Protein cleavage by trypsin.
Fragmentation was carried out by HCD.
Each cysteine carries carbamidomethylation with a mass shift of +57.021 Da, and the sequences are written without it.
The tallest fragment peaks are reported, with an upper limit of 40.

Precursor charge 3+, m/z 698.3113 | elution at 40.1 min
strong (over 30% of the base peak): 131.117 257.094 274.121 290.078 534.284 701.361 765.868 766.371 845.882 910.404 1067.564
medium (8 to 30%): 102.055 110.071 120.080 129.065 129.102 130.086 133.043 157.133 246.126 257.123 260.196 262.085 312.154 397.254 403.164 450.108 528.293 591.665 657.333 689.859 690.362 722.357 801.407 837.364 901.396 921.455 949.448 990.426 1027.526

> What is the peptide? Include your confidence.
LCECSFNDPNAKEMHLK (firm, 99%)

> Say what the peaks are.
102.055: imm E
110.071: imm H
120.080: imm F
129.102: y1-H2O
130.086: y1-NH3
133.043: imm C(cam)
246.126: a2
260.196: y2
262.085: int. CE-CO
274.121: b2
290.078: int. CE
397.254: y3
403.164: b3
450.108: int. CEC
528.293: y4
534.284: y9²⁺
657.333: y5
722.357: y12²⁺
765.868: y13²⁺
766.371: y13²⁺ isotope
837.364: y14-NH3²⁺
845.882: y14²⁺
901.396: y15-H2O²⁺
910.404: y15²⁺
990.426: y16²⁺
1067.564: y9

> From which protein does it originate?
Zinc finger RNA-binding protein (ZFR, Q96KR1), residues 586 to 602.

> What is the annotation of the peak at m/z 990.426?
Ion y16²⁺ is the peak at m/z 990.426: the last 16 residues (CECSFNDPNAKEMHLK), charge 2+.